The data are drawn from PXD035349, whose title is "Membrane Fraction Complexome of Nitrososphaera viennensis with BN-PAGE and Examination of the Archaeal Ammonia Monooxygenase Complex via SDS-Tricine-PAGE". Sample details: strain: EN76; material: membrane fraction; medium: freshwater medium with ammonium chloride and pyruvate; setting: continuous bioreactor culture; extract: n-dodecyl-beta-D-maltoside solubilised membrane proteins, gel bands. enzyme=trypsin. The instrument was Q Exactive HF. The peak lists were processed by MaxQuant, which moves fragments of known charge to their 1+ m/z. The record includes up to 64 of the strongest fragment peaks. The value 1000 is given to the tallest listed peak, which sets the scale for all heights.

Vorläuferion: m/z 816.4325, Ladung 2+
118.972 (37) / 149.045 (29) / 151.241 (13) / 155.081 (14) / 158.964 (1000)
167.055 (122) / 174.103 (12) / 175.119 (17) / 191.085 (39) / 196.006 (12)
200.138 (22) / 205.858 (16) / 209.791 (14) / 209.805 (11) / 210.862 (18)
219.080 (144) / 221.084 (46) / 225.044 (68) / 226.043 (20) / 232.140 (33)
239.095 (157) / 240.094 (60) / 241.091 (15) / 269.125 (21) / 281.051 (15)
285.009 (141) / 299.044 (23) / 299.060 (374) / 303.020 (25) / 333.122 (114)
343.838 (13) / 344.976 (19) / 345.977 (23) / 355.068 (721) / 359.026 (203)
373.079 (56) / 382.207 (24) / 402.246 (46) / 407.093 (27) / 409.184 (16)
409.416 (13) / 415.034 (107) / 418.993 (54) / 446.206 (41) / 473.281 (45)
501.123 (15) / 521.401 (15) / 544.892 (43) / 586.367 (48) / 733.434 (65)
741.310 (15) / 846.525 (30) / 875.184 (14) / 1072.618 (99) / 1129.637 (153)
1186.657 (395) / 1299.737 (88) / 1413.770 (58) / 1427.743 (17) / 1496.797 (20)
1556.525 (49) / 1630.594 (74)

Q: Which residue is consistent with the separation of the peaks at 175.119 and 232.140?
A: Observed 57.021, residue mass 57.021, matched to glycine (G).

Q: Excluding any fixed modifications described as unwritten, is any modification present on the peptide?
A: Yes, it has oxidation on M1.

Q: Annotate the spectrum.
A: 175.119 [y1], 232.140 [y2], 402.246 [y4], 473.281 [y5], 586.367 [y6], 733.434 [y7], 846.525 [y8], 1072.618 [y10], 1129.637 [y11], 1186.657 [y12], 1299.737 [y13], 1413.770 [y14], 219.080 [b2], 333.122 [b3], 446.206 [b4], 155.081 [b2-CH4SO], 269.125 [b3-CH4SO], 382.207 [b4-CH4SO], 191.085 [a2]

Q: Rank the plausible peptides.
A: M[+15.9949]ANLGGPELFLAGIGR, probability 99%

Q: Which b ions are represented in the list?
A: b2, b3 and b4.

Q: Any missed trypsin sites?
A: Missed sites: 0.